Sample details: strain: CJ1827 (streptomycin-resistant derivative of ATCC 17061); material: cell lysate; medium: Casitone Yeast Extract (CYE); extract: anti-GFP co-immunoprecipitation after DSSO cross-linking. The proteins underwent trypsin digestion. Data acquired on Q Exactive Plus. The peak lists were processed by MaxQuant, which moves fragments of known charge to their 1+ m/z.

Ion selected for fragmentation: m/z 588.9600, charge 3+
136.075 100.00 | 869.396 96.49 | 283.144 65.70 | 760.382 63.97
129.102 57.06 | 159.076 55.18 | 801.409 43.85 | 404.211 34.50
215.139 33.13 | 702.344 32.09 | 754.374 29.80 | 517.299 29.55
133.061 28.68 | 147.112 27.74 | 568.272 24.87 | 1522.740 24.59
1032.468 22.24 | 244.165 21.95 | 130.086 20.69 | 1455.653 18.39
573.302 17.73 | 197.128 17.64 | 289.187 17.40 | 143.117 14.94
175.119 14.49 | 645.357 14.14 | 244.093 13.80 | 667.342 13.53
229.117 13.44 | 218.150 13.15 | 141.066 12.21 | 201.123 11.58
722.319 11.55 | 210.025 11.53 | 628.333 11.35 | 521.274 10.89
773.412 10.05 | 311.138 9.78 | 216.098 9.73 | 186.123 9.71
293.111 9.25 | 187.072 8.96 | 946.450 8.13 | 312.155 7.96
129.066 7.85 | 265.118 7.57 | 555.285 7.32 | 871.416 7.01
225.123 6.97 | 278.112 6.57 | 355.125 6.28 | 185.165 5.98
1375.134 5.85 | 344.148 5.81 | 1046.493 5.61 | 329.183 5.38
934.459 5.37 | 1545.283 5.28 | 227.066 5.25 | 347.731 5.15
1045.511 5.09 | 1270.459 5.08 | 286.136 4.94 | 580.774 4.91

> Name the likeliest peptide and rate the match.
ELGKYEVE(cam)DQIDAAK
Conf.: 0.90
Could also be: n/a

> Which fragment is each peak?
mz,ion
147.112,y1
218.150,y2
289.187,y3
404.211,y4
517.299,y5
645.357,y6
760.382,y7
946.450,y8
1045.511,y9
1522.740,y13
129.102,y1-18
130.086,y1-17
201.123,y2-17
628.333,y6-17
225.123,b2-18
573.302,b5-18
702.344,b6-18
801.409,b7-18
215.139,a2
159.076,int(DA-28)
186.123,int(GK)
187.072,int(DA)
216.098,int(DQ-28)
229.117,int(EV)
244.093,int(DQ)
265.118,int(YE-28)
293.111,int(YE)
136.075,Imm-Y

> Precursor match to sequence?
+0.2 ppm, based on a calculated m/z of 588.9599.

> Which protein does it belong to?
Dipeptidyl-peptidase-4 (SAMN05444388_101522, A0A1M5GQZ5), residues 560 to 574.

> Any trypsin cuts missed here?
Missed sites: 1, after K4.